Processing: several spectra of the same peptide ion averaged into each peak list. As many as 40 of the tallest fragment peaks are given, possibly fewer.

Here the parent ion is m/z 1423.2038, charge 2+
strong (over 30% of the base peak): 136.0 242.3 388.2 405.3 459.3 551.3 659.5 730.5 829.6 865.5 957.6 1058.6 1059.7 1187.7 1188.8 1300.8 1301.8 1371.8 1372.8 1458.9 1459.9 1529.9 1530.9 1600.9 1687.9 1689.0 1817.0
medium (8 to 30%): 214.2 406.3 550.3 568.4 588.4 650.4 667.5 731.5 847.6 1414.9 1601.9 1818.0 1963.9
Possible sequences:
- QLYYVNTFESAASAIETGAVAAENVAR, probability 99%
Modified residues: none; Elemental formula: C125H193N33O43; Explained intensity: 96%; Backbone bonds with an ion: 19 of 26; Order not shown by the fragments: Q1-L2, N6-F8, G18-A19, N24-R27
Identified fragments:
136.0 → immonium Y
214.2 → a2
242.3 → b2
388.2 → b3-NH3
405.3 → b3
406.3 → b3 isotope
459.3 → y4
550.3 → b4-H2O
551.3 → b4-NH3
568.4 → b4
588.4 → y5
650.4 → b5-NH3
659.5 → y6
667.5 → b5
730.5 → y7
731.5 → y7 isotope
829.6 → y8
865.5 → b7-NH3
957.6 → y10
1058.6 → y11
1059.7 → y11 isotope
1187.7 → y12
1188.8 → y12 isotope
1300.8 → y13
1301.8 → y13 isotope
1371.8 → y14
1372.8 → y14 isotope
1458.9 → y15
1459.9 → y15 isotope
1529.9 → y16
1530.9 → y16 isotope
1600.9 → y17
1601.9 → y17 isotope
1687.9 → y18
1689.0 → y18 isotope
1817.0 → y19
1818.0 → y19 isotope

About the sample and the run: The sample material stems from Zea mays. Fragmentation was done with HCD. Fragments were measured at unit resolution, so match them within 0.5 m/z.